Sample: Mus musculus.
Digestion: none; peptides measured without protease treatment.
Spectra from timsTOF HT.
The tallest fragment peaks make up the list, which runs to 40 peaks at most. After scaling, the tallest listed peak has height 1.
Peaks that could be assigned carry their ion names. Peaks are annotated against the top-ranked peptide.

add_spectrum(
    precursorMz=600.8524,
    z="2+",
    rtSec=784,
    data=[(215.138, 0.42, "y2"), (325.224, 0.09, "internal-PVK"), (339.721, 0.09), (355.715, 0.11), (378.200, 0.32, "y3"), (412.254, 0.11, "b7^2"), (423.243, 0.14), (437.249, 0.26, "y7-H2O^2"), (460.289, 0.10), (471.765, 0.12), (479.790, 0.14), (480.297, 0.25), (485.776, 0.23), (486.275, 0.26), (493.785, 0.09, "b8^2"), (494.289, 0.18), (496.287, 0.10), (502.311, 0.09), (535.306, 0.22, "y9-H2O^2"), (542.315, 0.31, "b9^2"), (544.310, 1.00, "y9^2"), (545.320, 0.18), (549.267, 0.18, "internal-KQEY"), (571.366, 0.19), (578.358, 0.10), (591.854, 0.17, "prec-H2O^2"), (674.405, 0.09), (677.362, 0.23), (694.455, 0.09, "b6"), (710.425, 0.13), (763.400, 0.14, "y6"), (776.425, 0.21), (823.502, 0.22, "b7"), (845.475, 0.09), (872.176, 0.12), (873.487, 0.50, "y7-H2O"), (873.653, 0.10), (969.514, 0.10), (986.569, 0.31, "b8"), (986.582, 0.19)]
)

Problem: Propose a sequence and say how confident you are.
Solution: LPVKKQEYPV
Match confidence: secure
Runners-up: none in contention

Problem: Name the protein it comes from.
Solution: Bile salt-activated lipase (Cel, Q64285), residues 292 to 301.